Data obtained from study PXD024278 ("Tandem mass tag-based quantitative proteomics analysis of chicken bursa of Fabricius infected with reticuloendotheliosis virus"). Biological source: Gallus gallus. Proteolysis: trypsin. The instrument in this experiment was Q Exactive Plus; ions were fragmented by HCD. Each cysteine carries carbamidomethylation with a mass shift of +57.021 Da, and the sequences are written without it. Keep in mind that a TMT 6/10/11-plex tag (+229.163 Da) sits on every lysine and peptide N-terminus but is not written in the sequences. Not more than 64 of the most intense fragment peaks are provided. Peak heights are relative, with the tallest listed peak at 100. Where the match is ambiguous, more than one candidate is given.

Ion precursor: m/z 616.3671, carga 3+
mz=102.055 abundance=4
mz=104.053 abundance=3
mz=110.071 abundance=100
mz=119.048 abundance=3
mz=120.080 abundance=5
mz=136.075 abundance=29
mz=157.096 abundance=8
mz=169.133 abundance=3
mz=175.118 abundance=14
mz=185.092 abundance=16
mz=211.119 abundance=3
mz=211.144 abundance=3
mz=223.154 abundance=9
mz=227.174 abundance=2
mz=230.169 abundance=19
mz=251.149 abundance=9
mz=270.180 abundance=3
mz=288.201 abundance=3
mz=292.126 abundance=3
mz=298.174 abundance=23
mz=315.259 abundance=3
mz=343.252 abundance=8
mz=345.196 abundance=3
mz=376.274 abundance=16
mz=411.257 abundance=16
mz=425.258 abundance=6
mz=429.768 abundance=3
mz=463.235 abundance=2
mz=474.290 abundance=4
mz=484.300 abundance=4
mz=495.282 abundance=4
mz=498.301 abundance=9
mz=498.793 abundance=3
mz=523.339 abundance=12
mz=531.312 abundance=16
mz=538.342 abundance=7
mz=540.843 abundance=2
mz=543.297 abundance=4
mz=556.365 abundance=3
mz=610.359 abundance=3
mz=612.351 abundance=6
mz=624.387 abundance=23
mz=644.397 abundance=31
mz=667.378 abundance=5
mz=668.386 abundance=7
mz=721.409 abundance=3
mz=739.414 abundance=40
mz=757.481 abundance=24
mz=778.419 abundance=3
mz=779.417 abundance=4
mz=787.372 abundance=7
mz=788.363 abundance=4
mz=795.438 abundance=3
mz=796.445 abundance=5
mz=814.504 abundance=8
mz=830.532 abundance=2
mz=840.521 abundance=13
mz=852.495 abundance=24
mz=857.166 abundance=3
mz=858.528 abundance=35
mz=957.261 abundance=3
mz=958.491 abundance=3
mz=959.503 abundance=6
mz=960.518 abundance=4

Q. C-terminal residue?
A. Lysine (K)

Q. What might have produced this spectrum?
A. IMGILTHLDTFK (99%)

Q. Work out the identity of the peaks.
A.
- 104.05: imm(M)
- 110.07: imm(H)
- 120.08: imm(F)
- 223.15: internal-HL-28
- 227.17: internal-IL
- 230.17: intact tag
- 251.15: internal-HL
- 315.26: a1
- 343.25: b1
- 376.27: y1
- 474.29: b2
- 495.28: y6(2+)
- 498.30: b7(2+)
- 523.34: y2
- 531.31: b3
- 610.36: precursor-18(3+)
- 612.35: b9(2+)
- 624.39: y3
- 644.40: b4
- 721.41: y4-18
- 739.41: y4
- 757.48: b5
- 830.53: a6
- 840.52: b6-18
- 852.50: y5
- 858.53: b6

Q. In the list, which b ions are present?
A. b1, b2, b3, b4, b5, b6, b7 and b9.

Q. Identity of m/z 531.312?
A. Peak m/z 531.312 -> b3: the first 3 residues (IMG), charge 1+.

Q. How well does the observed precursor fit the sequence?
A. By calculation the m/z is 616.3670, which means an error of +0.1 ppm.